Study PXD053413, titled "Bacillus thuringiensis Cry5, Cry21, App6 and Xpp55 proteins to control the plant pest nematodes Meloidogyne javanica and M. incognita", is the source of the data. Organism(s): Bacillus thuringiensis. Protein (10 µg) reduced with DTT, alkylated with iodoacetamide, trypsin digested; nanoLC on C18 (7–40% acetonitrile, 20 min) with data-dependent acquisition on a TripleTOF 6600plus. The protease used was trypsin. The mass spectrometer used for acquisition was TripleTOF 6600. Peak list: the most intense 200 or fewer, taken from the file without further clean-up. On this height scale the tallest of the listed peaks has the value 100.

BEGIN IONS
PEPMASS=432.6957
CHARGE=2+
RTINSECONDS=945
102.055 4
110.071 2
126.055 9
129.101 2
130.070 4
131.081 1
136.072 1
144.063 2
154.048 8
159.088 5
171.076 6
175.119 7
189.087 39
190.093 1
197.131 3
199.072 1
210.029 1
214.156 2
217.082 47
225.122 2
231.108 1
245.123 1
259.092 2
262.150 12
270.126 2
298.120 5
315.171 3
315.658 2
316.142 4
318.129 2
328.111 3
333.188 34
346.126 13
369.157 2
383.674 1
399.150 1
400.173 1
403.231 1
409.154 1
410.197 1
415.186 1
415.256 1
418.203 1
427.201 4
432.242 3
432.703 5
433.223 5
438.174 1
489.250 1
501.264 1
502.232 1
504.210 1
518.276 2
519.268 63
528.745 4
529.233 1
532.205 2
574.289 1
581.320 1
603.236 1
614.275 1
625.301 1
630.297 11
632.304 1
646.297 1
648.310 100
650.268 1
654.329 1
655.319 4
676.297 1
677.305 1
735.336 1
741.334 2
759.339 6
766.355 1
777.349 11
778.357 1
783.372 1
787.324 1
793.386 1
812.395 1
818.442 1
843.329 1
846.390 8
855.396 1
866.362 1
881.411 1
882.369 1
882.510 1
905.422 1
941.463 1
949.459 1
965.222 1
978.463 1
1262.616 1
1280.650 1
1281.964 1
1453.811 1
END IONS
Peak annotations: 175.119 y1 | 262.150 y2 | 333.188 y3 | 519.268 y4 | 648.310 y5 | 777.349 y6 | 217.082 b2 | 346.126 b3 | 532.205 b4 | 603.236 b5 | 245.123 y2-NH3 | 630.297 y5-H2O | 316.142 y5-NH3²⁺ | 759.339 y6-H2O | 199.072 b2-H2O | 328.111 b3-H2O | 189.087 a2 | 318.129 a3 | 504.210 a4 | 259.092 int EE | 102.055 imm. E | 778.357 y6 M+1
Peptide candidates:
#1 SEEWASR - 99%
Mods: none | Precursor mass error: -0.6 ppm | Bond coverage: 6 of 6 | Observed mass: 863.377 Da | Order taken from the database: none